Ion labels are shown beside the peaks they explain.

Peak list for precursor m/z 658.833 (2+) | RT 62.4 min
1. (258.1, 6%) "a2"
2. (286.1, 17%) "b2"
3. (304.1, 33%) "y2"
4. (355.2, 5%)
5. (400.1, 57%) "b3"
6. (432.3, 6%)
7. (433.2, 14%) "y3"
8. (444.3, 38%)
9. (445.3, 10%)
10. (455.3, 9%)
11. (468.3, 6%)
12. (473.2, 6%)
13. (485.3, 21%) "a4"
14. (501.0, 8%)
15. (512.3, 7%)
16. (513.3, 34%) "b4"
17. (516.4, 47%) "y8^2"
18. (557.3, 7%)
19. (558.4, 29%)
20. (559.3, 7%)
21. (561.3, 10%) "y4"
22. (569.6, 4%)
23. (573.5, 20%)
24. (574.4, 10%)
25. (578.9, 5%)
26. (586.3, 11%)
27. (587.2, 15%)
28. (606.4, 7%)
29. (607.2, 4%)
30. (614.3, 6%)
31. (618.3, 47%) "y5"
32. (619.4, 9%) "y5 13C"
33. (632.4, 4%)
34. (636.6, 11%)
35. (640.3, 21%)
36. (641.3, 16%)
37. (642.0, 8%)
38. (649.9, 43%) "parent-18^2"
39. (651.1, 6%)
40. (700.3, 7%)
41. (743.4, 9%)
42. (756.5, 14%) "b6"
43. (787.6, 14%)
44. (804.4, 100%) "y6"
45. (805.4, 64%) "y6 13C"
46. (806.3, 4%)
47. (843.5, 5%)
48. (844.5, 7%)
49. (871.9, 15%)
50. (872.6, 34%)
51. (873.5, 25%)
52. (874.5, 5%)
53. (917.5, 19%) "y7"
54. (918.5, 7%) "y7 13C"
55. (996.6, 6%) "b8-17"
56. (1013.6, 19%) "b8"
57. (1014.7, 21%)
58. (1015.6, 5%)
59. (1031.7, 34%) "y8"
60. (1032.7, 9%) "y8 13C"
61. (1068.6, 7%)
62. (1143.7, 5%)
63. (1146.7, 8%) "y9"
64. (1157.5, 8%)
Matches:
1) [Carbamidomethyl]-LDNIWGKEER	90%
Matched intensity: 58% | Cleavages seen: 8 of 9 | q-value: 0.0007 | Measured neutral mass: 1315.651 Da

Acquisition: This sample is of Canis lupus familiaris origin. Sample details: strain: MDCK; material: extracellular vesicles from conditioned medium; medium: MEM with 5% exosome-depleted FBS; extract: ultracentrifugation pellet, tryptic digest. The peptides come from proteins digested with trypsin. The data come from LTQ Orbitrap Elite. Fragments were measured at unit resolution, so match them within 0.5 m/z.